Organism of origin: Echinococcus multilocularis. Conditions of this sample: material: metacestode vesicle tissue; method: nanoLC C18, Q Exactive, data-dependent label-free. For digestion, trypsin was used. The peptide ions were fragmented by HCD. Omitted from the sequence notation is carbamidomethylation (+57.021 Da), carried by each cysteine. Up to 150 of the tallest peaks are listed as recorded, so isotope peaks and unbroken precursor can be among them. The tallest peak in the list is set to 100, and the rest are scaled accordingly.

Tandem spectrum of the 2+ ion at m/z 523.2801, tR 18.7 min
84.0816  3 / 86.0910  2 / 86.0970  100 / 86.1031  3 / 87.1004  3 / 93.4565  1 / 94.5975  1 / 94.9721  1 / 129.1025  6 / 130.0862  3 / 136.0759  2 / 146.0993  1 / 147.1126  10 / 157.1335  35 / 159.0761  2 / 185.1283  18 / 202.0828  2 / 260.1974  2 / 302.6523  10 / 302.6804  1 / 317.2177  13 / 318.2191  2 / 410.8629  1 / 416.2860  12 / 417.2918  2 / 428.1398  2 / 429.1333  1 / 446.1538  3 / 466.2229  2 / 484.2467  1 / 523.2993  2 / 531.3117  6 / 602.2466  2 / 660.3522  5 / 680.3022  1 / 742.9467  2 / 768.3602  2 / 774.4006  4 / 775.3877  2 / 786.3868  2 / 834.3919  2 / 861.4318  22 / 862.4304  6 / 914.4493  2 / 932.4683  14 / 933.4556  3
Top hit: IASNEDVGLK
Confidence: 99%
Mods: none | Explained intensity: 85% | Cleavages seen: 9 of 9 | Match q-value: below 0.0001 | Organism: Echinococcus multilocularis | Neutral mass: 1044.546 Da | Order not shown by the fragments: none
Labelled peaks:
  147.1126 y1
  260.1974 y2
  317.2177 y3
  416.2860 y4
  531.3117 y5
  660.3522 y6
  774.4006 y7
  861.4318 y8
  932.4683 y9
  185.1283 b2
  129.1025 y1-H2O
  130.0862 y1-NH3
  914.4493 y9-H2O
  157.1335 a2
  159.0761 int. AS
  202.0828 int. SN
  446.1538 int. SNED
  84.0816 immonium K-NH3
  86.0970 immonium L/I
  87.1004 immonium L/I isotope
  318.2191 y3 isotope
  417.2918 y4 isotope
  862.4304 y8 isotope